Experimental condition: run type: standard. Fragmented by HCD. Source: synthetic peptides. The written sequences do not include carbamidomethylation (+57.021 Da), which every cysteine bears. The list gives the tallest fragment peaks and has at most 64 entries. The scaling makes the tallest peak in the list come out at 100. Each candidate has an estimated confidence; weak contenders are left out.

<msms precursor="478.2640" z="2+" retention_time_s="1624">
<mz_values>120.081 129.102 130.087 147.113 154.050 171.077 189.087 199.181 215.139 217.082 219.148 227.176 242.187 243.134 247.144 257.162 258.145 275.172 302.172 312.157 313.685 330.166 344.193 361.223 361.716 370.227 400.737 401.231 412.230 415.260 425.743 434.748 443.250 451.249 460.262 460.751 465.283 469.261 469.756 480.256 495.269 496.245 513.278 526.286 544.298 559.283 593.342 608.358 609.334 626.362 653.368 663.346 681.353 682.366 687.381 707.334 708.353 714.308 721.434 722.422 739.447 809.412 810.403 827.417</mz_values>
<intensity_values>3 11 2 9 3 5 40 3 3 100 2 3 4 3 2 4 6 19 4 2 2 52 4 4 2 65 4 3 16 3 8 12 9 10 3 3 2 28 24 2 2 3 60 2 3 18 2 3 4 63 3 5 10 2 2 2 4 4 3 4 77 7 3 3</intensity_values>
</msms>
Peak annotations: 147.113 y1, 275.172 y2, 412.230 y3, 513.278 y4, 626.362 y5, 313.685 y5++, 739.447 y6, 370.227 y6++, 434.748 y7++, 217.082 b2, 330.166 b3, 443.250 b4, 544.298 b5, 681.353 b6, 809.412 b7, 129.102 y1-H2O, 130.087 y1-NH3, 257.162 y2-H2O, 258.145 y2-NH3, 495.269 y4-H2O, 608.358 y5-H2O, 609.334 y5-NH3, 721.434 y6-H2O, 722.422 y6-NH3, 361.223 y6-H2O++, 361.716 y6-NH3++, 425.743 y7-H2O++, 312.157 b3-H2O, 526.286 b5-H2O, 663.346 b6-H2O, 189.087 a2, 302.172 a3, 469.261 prec-H2O++, 199.181 LL-CO internal, 215.139 LT internal, 227.176 LL internal, 243.134 EL internal, 465.283 LLTH internal, 480.256 LTHQ internal
Best hit: SELLTHQK, 99%
Modified residues: none | Molecular formula: C41H70N12O14 | Theoretical neutral mass: 954.5134 Da | Share of listed intensity explained: 85% | Bonds covered: 7 of 7 | Measured neutral mass: 954.513 Da | Order not shown by the fragments: none